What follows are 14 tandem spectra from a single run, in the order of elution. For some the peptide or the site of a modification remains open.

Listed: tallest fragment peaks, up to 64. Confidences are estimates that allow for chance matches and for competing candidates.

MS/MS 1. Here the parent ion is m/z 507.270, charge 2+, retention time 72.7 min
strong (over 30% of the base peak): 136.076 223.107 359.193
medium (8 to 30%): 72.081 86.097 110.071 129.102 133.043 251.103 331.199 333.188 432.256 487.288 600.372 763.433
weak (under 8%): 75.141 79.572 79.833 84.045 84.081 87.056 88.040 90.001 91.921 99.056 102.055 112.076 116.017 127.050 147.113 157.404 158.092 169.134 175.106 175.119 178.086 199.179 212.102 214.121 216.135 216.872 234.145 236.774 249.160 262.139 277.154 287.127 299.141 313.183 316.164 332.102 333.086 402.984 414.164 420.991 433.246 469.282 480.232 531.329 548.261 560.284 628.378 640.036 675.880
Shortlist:
1. SYYLK[Formyl]PSK 0.70
2. SYYLKPS[Formyl]K 0.15
Measured neutral mass: 1012.525 Da
Fragment ions (top candidate):
K-NH3 immonium 84.081
L/I immonium 86.097
y1-H2O 129.102
Y immonium 136.076
y1 147.113
y2-H2O 216.135
a2 223.107
y2 234.145
int. YL-CO 249.160
b2 251.103
int. YL 277.154
y3-H2O 313.183
y3 331.199
b3 414.164
int. YLK[Formyl] 433.246
y4-H2O 469.282
y4 487.288
y5 600.372
y6 763.433

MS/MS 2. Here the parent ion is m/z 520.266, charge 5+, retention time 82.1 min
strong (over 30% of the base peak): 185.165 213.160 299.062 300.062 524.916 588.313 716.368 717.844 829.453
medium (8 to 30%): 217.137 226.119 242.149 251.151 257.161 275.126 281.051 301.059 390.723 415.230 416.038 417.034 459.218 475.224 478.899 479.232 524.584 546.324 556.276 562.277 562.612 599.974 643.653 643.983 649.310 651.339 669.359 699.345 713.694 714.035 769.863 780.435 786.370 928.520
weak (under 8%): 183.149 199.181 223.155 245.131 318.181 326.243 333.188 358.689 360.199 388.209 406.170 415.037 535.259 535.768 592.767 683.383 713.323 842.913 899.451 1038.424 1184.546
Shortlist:
1. [Formyl]-TSNKPLMIIHHLDEC[Carbamidomethyl]PHSQALK 0.45
2. TSNK[Formyl]PLMIIHHLDEC[Carbamidomethyl]PHSQALK 0.15
3. TS[Formyl]NKPLMIIHHLDEC[Carbamidomethyl]PHSQALK 0.15
4. T[Formyl]SNKPLMIIHHLDEC[Carbamidomethyl]PHSQALK 0.15
Measured neutral mass: 2596.294 Da
Fragment ions (top candidate):
y6-H2O++ 333.188
int. IHH 388.209
y7++ 390.723
b4 459.218
y12+++ 478.899
y12+++ iso1 479.232
y13+++ 524.584
y13+++ iso1 524.916
y9++ 535.259
y5 546.324
b5 556.276
y14+++ 562.277
y14+++ iso1 562.612
y10++ 592.767
y15+++ 599.974
y16+++ 643.653
y16+++ iso1 643.983
y11++ 649.310
b6-H2O 651.339
b6 669.359
y6 683.383
y18+++ 713.694
y18+++ iso1 714.035
y12++ 717.844
y7 780.435
y13++ 786.370
y14++ 842.913
y15++ 899.451
y10 1184.546

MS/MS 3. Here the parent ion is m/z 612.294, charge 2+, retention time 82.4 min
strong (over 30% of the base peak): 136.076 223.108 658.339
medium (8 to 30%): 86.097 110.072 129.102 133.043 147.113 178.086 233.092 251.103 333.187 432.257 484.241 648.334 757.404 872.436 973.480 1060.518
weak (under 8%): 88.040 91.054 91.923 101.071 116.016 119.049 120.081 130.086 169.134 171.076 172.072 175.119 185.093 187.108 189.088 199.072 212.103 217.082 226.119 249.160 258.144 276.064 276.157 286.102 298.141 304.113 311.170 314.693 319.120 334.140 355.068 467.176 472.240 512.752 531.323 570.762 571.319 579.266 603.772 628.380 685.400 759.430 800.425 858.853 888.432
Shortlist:
1. YSTDVSVD[Dehydrated]EVK 0.65
2. YSTDVSVDE[Dehydrated]VK 0.20
Measured neutral mass: 1222.573 Da
Fragment ions (top candidate):
D immonium 88.040
y1-H2O 129.102
y1-NH3 130.086
Y immonium 136.076
y1 147.113
int. ST-H2O 171.076
int. VS 187.108
int. ST 189.088
int. TD-H2O 199.072
int. TD 217.082
a2 223.108
b2-H2O 233.092
b2 251.103
int. STD-H2O 286.102
int. STD 304.113
b3-H2O 334.140
b4 467.176
y4 472.240
p-NH3++ 603.772
y6 658.339
y7 757.404
y8 872.436
y9 973.480
y10 1060.518

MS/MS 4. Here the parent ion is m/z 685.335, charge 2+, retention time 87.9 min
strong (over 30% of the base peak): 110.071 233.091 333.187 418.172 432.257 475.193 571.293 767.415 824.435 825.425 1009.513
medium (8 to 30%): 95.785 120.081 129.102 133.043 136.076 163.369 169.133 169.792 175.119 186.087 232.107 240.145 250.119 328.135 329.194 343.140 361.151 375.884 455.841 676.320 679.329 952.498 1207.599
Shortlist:
1. [Formyl]-FGQGGAGPVGGQGPR 0.90
Cleavages seen: 9 of 14
Measured neutral mass: 1368.655 Da
Fragment ions:
F immonium 120.081
y1 175.119
int. GQ 186.087
b2 233.091
y3 329.194
b3-H2O 343.140
b3 361.151
b4 418.172
b5 475.193
y6 571.293
p-H2O++ 676.320
y8 767.415
y9 824.435
y11 952.498
y12 1009.513

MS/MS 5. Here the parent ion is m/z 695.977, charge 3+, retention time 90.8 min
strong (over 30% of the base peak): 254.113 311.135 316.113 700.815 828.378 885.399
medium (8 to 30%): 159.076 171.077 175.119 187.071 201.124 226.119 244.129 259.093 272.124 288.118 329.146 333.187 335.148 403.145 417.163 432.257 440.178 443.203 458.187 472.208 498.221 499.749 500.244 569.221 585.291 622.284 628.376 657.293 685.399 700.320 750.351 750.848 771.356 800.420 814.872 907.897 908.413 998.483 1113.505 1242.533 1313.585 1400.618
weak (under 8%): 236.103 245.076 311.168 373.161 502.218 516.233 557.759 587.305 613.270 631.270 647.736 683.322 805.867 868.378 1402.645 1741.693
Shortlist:
1. [Formyl]-AATGEEVSAEDLGGADLHC[Carbamidomethyl]R 0.85
Cleavages seen: 18 of 19
Measured neutral mass: 2084.909 Da
Fragment ions:
int. TG 159.076
b2 171.077
y1 175.119
int. GE 187.071
a3 244.129
int. ED 245.076
b3-H2O 254.113
int. EE 259.093
b3 272.124
int. TGE 288.118
b4-H2O 311.135
int. GEE 316.113
b4 329.146
y2 335.148
int. SAED 403.145
int. TGEE 417.163
b5-H2O 440.178
y8++ 443.203
b5 458.187
y3 472.208
y9++ 499.749
b6-H2O 569.221
y4 585.291
y11-NH3++ 613.270
y12++ 657.293
y5 700.320
y13++ 700.815
y14++ 750.351
y14++ iso1 750.848
y6 771.356
y15-H2O++ 805.867
y15++ 814.872
y7 828.378
y8-NH3 868.378
y8 885.399
y17++ 907.897
y9 998.483
y10 1113.505
y11 1242.533
y12 1313.585
y13 1400.618

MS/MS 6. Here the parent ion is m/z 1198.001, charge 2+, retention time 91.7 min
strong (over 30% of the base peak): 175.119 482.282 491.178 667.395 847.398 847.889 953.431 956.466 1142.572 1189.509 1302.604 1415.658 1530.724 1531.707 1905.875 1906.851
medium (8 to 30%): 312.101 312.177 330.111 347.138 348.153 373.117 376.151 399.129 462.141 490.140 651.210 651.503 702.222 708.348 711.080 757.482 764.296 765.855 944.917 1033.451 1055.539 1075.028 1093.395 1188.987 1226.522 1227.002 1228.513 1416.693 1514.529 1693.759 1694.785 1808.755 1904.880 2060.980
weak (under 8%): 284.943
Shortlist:
1. C[Pyro-carbamidomethyl]SVC[Carbamidomethyl]PDYDLC[Carbamidomethyl]SVC[Carbamidomethyl]EGKGLHR 0.70
Measured neutral mass: 2393.987 Da
Fragment ions:
y1 175.119
b3-H2O 312.101
y2 312.177
b3 330.111
int. SVC[Carbamidomethyl] 347.138
int. C[Carbamidomethyl]PD 373.117
int. PDY 376.151
y4 482.282
b4 490.140
int. PDYD 491.178
y6 667.395
b6 702.222
y12++ 708.348
int. PDYDLC[Carbamidomethyl] 764.296
y13++ 765.855
y14++ 847.398
y16-NH3++ 944.917
y16++ 953.431
y8 956.466
y17++ 1033.451
y9 1055.539
b9 1093.395
y10 1142.572
p-H2O++ 1188.987
y11 1302.604
y13 1530.724
y14 1693.759
y16 1905.875

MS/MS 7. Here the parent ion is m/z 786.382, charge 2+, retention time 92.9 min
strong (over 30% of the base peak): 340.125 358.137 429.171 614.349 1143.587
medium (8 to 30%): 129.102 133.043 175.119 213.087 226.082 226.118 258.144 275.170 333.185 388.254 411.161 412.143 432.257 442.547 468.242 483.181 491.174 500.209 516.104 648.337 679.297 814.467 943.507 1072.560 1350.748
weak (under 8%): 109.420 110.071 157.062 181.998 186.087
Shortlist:
1. [Formyl]-NTNAAEESLPEIQK 0.75
2. NT[Formyl]NAAEESLPEIQK 0.10
Measured neutral mass: 1570.749 Da
Fragment ions (top candidate):
y1-H2O 129.102
int. NA 186.087
b2-H2O 226.082
y2-NH3 258.144
y2 275.170
b3-H2O 340.125
b3 358.137
y3 388.254
b4-H2O 411.161
b4-NH3 412.143
b4 429.171
int. PEIQ 468.242
b5-NH3 483.181
b5 500.209
y5 614.349
y7 814.467
y8 943.507
y9 1072.560
y10 1143.587

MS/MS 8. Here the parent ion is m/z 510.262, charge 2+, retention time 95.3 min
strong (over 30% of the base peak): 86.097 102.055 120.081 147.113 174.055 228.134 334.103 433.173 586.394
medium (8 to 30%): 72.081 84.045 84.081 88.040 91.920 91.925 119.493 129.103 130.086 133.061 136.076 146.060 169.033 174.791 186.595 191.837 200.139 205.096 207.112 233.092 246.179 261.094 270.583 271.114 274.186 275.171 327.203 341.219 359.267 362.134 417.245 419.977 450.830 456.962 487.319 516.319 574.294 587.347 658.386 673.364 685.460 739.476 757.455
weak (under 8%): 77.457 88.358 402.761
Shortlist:
1. [Formyl]-GFEAAVAAGAK 0.90
Cleavages seen: 7 of 10
Measured neutral mass: 1018.509 Da
Fragment ions:
V immonium 72.081
E-H2O immonium 84.045
K-NH3 immonium 84.081
E immonium 102.055
F immonium 120.081
y1-H2O 129.103
y1-NH3 130.086
y1 147.113
y2-H2O 200.139
a2 205.096
b2 233.092
y3 275.171
b3 362.134
y5 417.245
b4 433.173
y6 516.319
y7 587.347
y8 658.386

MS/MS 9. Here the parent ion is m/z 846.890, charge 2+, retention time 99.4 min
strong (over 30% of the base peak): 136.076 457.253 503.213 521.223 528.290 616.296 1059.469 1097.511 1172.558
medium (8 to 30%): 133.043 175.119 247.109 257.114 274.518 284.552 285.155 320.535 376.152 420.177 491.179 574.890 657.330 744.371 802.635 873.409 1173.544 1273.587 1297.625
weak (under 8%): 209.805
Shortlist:
1. [Formyl]-VEYTLGEESEAPGQR 0.90
Cleavages seen: 10 of 14
Measured neutral mass: 1691.765 Da
Fragment ions:
Y immonium 136.076
y1 175.119
b2 257.114
b3 420.177
y4 457.253
b4-H2O 503.213
b4 521.223
y5 528.290
b5-H2O 616.296
y6 657.330
y7 744.371
y8 873.409
y10 1059.469
y11 1172.558

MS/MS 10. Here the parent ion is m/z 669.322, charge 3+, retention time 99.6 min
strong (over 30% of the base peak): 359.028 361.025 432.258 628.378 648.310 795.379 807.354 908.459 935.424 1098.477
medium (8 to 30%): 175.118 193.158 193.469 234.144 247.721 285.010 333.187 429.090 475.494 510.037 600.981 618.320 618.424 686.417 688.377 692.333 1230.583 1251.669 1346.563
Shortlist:
1. [Formyl]-HPVTGQFLYQDSNWASK 0.25
2. HPVT[Formyl]GQFLYQDSNWASK 0.05
Measured neutral mass: 2004.944 Da
Fragment ions (top candidate):
y2 234.144
b6 648.310
y6 692.333
b7 795.379
y7 807.354
b8 908.459
y8 935.424
y9 1098.477

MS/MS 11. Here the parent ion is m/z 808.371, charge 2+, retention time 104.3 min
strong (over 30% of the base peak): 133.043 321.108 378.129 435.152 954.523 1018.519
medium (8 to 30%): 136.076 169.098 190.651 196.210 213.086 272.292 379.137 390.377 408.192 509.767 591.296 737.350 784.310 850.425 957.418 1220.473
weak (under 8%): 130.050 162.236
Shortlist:
1. [Formyl]-YEGGYPALTEVM[Oxidation]NK 0.90
Cleavages seen: 7 of 13
Measured neutral mass: 1614.727 Da
Fragment ions:
Y immonium 136.076
int. PA 169.098
b2 321.108
b3 378.129
y3 408.192
b4 435.152
y9++ 509.767
y10++ 591.296
y6 737.350
y7 850.425
y9-CH4SO 954.523
y9 1018.519

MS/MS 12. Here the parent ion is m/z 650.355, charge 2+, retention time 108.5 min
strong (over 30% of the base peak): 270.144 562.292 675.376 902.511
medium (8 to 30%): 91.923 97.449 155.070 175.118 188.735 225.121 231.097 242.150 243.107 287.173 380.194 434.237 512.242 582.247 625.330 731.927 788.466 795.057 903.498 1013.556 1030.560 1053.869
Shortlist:
1. [Formyl]-QLQNIIQATSR 0.90
Cleavages seen: 7 of 10
Measured neutral mass: 1298.695 Da
Fragment ions:
y1 175.118
a2 242.150
int. QN 243.107
b2 270.144
b3-H2O 380.194
y4 434.237
b4 512.242
y5 562.292
b5 625.330
y6 675.376
y7 788.466
y8 902.511
y9 1030.560

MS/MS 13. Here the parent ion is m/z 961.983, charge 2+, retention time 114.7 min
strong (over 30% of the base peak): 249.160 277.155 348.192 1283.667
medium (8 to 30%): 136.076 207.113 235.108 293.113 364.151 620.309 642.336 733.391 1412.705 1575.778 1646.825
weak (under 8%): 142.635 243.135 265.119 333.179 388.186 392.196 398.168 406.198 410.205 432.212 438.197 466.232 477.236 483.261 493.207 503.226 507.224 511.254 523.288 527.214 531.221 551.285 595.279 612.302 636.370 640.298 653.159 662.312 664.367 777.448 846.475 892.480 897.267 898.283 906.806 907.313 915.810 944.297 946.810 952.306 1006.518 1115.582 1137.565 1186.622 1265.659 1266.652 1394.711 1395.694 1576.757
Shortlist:
1. LYAYEPAD[Dehydrated]TALLLDNMK 0.85
Cleavages seen: 11 of 16
Measured neutral mass: 1921.951 Da
Fragment ions:
Y immonium 136.076
int. YA-CO 207.113
int. YA 235.108
a2 249.160
int. YE-CO 265.119
b2 277.155
int. YE 293.113
b3 348.192
int. AYE 364.151
y3 392.196
int. YAY 398.168
int. PAD[Dehydrated]TA 438.197
a4 483.261
y4 507.224
b4 511.254
int. YAYE 527.214
int. PAD[Dehydrated]TAL 551.285
a5 612.302
y5 620.309
b5 640.298
y12++ 642.336
y6 733.391
y7 846.475
y10 1115.582
y11 1186.622
y12-H2O 1265.659
y12-H2O iso1 1266.652
y12 1283.667
y13-H2O 1394.711
y13-NH3 1395.694
y13 1412.705
y14 1575.778

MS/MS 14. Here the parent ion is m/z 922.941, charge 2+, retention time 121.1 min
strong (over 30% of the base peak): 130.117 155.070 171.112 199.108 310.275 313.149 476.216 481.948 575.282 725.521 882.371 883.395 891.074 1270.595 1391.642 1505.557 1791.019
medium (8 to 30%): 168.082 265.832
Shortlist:
1. [Formyl]-AVNYVGAGTVEFIM[Oxidation]DSK 0.40
Measured neutral mass: 1843.867 Da
Fragment ions:
a2 171.112
b2 199.108
b3 313.149
b4 476.216
b5 575.282
y12 1270.595

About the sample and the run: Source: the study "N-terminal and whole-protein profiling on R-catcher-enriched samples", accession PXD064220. Species: Homo sapiens. Sample details: material: cell line lysate, R-catcher-enriched proteins; treatment: R-catcher pull-down (N-terminal arginylation binder); extract: whole-protein tryptic digest, high-pH RPLC fractionated; fraction: high-pH fraction 09. Digest: trypsin. Mass spectrometer Q Exactive, fragmentation HCD.